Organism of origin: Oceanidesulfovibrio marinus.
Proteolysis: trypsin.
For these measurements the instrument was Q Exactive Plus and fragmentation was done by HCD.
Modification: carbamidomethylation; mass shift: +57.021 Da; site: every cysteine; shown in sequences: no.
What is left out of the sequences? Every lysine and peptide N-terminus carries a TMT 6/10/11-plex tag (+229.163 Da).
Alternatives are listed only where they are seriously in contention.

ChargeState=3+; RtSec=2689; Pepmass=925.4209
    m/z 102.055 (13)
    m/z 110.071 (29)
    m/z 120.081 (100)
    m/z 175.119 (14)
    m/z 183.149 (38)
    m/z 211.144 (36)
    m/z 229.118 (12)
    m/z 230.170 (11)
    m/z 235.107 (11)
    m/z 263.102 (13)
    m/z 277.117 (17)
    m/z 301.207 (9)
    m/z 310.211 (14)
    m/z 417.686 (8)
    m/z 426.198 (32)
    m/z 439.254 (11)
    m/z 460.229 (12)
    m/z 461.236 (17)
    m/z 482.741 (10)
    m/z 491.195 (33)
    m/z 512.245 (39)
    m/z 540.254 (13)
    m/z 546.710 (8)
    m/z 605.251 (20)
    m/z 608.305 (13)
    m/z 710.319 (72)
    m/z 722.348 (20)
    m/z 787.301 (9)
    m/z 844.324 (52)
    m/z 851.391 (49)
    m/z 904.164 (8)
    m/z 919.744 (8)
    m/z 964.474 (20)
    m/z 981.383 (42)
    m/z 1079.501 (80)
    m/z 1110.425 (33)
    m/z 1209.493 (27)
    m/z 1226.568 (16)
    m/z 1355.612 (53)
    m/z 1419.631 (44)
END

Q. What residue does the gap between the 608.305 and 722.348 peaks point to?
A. With a residue mass of 114.043, asparagine (N) matches the gap of 114.043.

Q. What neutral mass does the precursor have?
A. Computed: 2773.241 Da. Method: (m/z − 1.00728) × 3.

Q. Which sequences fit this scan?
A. ACFNELDFEPIVEHGCDSYSR, 0.99

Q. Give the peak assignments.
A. 102.06 [E immonium]; 110.07 [H immonium]; 120.08 [F immonium]; 175.12 [y(1)]; 183.15 [int(PI-CO)]; 211.14 [int(PI)]; 229.12 [int(LD)]; 230.17 [intact tag]; 235.11 [int(DF-CO)]; 263.10 [int(DF)]; 277.12 [int(FE)]; 301.21 [b(1)]; 310.21 [int(PIV)]; 439.25 [int(EPIV)]; 461.24 [b(2)]; 491.20 [y(8)++]; 512.25 [y(4)]; 546.71 [y(9)-H2O++]; 605.25 [y(10)++]; 608.31 [b(3)]; 710.32 [y(12)++]; 722.35 [b(4)]; 787.30 [y(6)]; 844.32 [y(7)]; 851.39 [b(5)]; 919.74 [precursor-NH3+++]; 964.47 [b(6)]; 981.38 [y(8)]; 1079.50 [b(7)]; 1110.43 [y(9)]; 1209.49 [y(10)]; 1226.57 [b(8)]; 1355.61 [b(9)]; 1419.63 [y(12)]

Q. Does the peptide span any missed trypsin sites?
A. No, none.

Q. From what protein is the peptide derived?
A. NADH-quinone oxidoreductase subunit D (DQK91_08940, A0A6P1ZI24), residues 232 to 252.